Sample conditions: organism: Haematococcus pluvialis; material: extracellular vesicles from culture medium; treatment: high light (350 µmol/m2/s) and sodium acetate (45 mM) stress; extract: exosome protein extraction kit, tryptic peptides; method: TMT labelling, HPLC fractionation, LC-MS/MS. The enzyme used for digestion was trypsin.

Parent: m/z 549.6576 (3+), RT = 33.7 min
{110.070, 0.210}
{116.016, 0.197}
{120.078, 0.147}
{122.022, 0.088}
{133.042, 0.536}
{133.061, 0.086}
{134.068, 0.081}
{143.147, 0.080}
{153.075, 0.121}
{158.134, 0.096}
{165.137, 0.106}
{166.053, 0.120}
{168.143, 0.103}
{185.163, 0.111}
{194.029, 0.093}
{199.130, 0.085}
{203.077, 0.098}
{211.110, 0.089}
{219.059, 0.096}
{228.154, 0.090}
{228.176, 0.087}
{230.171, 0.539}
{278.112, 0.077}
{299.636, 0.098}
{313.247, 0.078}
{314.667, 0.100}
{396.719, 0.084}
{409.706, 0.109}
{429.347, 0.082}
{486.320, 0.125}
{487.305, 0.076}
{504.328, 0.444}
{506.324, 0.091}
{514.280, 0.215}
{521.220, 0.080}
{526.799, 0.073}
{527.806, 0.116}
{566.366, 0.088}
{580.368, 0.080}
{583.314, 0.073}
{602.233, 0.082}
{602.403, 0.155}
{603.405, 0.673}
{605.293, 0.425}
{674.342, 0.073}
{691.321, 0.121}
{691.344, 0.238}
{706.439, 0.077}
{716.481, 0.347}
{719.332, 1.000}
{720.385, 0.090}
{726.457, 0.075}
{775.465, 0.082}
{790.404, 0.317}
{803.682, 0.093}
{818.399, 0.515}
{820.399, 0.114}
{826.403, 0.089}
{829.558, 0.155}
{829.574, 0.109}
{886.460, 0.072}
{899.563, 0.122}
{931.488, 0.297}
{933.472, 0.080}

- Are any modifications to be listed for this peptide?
  Yes, it carries a TMT 6/10/11-plex tag on the N-terminus, carbamidomethylation on C4 and a TMT 6/10/11-plex tag on K11.

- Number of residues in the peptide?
  A total of 11 residues.

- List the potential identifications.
  [+229.1629]-ASGC[+57.0215]NVLLVQK[+229.1629] 99%

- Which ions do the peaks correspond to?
  133.04 → immonium C(cam)
230.17 → cleaved tag
486.32 → y2-H2O
487.31 → y2-NH3
504.33 → y2
603.41 → y3
605.29 → b4
691.34 → a5
716.48 → y4
719.33 → b5
790.40 → a6
818.40 → b6
829.57 → y5
931.49 → b7